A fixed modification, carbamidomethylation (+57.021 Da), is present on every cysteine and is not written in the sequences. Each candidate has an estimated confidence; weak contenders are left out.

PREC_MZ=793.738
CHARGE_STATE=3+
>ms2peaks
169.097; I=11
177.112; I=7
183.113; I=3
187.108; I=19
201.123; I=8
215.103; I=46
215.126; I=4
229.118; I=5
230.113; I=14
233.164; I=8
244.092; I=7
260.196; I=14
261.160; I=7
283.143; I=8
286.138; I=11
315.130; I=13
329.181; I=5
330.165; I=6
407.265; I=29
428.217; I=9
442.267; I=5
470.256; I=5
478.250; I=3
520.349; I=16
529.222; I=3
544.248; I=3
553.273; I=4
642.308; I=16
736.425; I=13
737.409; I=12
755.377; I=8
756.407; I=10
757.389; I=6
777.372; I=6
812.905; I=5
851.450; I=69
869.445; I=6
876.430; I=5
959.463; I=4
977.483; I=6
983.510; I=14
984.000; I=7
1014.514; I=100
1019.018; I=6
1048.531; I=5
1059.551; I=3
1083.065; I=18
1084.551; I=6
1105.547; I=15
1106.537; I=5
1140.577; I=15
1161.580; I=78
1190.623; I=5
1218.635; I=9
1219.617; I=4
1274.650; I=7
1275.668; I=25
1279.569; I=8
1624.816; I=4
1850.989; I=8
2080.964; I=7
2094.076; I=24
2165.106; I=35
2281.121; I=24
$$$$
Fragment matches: no assignments
Plausible peptides: unidentified

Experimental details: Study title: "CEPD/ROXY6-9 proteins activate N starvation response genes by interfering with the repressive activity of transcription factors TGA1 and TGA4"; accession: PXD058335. The sample was taken from Arabidopsis thaliana. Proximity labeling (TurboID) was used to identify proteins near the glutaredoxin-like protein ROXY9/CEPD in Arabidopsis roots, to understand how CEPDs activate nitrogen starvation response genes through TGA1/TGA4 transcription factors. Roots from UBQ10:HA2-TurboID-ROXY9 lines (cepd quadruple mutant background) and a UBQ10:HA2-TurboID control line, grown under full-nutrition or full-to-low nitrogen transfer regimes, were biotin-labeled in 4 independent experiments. Sample conditions: strain: Col-0; material: root; treatment: biotin 150 µM, 1 h; extract: streptavidin pull-down of biotinylated proteins. Protein cleavage by trypsin. The measurements were made on Q Exactive HF. Charge deconvolution was applied to those fragments whose charge was readable.